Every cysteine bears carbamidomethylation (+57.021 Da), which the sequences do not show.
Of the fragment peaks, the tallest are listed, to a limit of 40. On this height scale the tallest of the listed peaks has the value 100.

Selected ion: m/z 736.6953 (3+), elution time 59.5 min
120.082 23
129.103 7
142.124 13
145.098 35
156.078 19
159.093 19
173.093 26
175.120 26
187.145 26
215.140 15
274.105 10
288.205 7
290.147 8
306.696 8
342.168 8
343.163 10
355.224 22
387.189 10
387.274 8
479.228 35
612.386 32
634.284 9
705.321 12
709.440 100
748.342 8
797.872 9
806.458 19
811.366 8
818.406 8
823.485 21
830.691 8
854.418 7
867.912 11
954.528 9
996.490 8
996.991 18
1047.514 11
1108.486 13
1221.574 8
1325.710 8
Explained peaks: nothing assigned
Proposed peptide: no confident match

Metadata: The sample under study is from Trichoplusia ni. Proteolytic enzyme: trypsin. The fragmentation method was HCD, and the measurements were made on Orbitrap Exploris 480.